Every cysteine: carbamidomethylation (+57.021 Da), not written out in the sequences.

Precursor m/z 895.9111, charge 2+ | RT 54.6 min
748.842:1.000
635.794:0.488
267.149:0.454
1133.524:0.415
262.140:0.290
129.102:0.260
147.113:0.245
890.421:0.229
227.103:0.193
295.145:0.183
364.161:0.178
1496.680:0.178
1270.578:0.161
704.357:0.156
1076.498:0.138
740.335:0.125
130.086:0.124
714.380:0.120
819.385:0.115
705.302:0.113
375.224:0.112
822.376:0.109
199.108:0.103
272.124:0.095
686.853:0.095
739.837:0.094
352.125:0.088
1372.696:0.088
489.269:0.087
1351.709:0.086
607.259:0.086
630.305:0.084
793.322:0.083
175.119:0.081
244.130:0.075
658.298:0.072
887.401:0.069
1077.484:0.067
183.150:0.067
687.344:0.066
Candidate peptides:
- FFPEHGWADNTNLDK | very high
Formula: C82H111N21O25
Precursor mass error: +0.9 ppm
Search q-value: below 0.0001
Protein: Catalase is an enzyme, present in all aerobic cells, that decomposes hydrogen peroxide to molecular (CAT, D8LN39)
Protein positions: 180-194
Order not fixed by the main ion series: P3-E4, N10-T11
Ions assigned:
- 129.102: y1-H2O
- 130.086: y1-NH3
- 147.113: y1
- 199.108: int. PE-CO
- 227.103: int. PE
- 244.130: y2-H2O
- 262.140: y2
- 267.149: a2
- 295.145: b2
- 364.161: int. PEH
- 375.224: y3
- 489.269: y4
- 607.259: int. PEHGW
- 630.305: a5
- 635.794: y11++
- 658.298: b5
- 704.357: y6
- 739.837: y13-H2O++
- 740.335: y13-NH3++
- 748.842: y13++
- 819.385: y7
- 822.376: y14++
- 887.401: parent-NH3++
- 890.421: y8
- 1076.498: y9
- 1133.524: y10
- 1270.578: y11
- 1496.680: y13

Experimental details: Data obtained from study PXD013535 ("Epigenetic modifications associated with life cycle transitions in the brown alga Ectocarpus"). Derived from Ectocarpus siliculosus. Sample details: strain: Ec32; material: histones from isolated nuclei; extract: acid-extracted histones, SDS-PAGE gel band, protease digest. Digestion enzyme: trypsin. MS instrument: Q Exactive HF-X | fragmentation: HCD.